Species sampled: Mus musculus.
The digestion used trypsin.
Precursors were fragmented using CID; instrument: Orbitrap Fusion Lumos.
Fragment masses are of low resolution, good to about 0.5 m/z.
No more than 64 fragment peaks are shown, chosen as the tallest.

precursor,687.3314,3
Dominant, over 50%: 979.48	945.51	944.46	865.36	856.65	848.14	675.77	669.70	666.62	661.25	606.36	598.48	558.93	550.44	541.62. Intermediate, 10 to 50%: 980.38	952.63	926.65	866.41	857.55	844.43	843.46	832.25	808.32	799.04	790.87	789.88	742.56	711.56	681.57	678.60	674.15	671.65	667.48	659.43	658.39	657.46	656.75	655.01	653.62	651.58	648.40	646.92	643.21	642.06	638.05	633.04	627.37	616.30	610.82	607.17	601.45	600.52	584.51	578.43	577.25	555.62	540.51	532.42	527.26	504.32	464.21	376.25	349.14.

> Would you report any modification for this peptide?
Yes, the peptide bears a TMT 6/10/11-plex tag on the N-terminus and carbamidomethylation on C10.

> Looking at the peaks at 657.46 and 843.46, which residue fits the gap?
Observed 186.00, residue mass 186.08, matched to tryptophan (W).

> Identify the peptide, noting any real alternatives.
[+229.1629]-PQTTWTHNGC[+57.0215]ALDSSR (99%)

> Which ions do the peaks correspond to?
{"349.14": "y3", "464.21": "y4", "558.93": "y10++", "577.25": "y5", "598.48": "b8++", "648.40": "y6", "657.46": "b4", "681.57": "precursor-H2O+++", "742.56": "b11++", "799.04": "b12++", "808.32": "y7", "843.46": "b5", "856.65": "b13++", "865.36": "y8", "866.41": "y8 iso1", "944.46": "b6", "979.48": "y9", "980.38": "y9 iso1"}

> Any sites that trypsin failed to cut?
No.

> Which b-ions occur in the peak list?
b4, b5, b6, b8, b11, b12 and b13.

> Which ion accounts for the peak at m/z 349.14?
At m/z 349.14: y3, corresponding to the last 3 residues (SSR), charge 1+.

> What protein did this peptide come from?
Myosin-binding protein H-like (Mybphl, Q5FW53), residues 84 to 99.